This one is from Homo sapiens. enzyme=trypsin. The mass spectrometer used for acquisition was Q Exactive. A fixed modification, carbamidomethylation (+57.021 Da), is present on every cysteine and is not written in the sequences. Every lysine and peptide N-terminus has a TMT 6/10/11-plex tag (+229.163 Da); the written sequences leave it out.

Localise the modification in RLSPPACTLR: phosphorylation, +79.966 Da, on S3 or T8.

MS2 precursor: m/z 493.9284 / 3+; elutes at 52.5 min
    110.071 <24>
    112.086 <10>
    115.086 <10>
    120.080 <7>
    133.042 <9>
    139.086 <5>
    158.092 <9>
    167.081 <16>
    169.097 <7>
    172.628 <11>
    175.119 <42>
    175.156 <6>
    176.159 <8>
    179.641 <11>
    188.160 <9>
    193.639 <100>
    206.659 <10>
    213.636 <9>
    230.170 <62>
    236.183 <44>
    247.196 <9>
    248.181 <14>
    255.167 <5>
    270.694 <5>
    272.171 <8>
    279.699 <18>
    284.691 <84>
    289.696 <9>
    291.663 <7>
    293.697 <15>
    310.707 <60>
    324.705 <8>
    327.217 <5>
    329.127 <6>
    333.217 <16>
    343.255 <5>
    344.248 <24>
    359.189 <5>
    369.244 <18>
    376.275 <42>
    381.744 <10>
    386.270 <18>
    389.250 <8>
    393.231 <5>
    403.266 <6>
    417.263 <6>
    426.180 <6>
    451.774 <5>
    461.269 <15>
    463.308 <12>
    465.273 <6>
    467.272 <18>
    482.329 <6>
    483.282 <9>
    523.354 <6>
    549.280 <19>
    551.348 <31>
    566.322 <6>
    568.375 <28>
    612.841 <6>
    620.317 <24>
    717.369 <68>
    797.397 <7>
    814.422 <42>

Answer: S3 (RLS(+79.97)PPACTLR). The observation of y5 at 620.317, y6 at 717.369 and y7 at 814.422 is consistent with S3 and inconsistent with T8.

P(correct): 0.99
Marked peaks:
  175.119 y1
  389.250 y3
  549.280 y4
  620.317 y5
  717.369 y6
  359.189 y6^2
  814.422 y7
  386.270 b1
  193.639 b1^2
  158.092 y1-NH3
  797.397 y7-NH3
  482.329 b2-NH3
  568.375 b3-H3PO4
  284.691 b3-H3PO4^2
  333.217 b4-H3PO4^2
  381.744 b5-H3PO4^2
  417.263 b6-H3PO4^2
  461.269 p-H3PO4^3
  169.097 int. PA
  329.127 int. PAC
  426.180 int. PPAC
  112.086 imm. R-NH3
  133.042 imm. C(cam)
  230.170 cleaved tag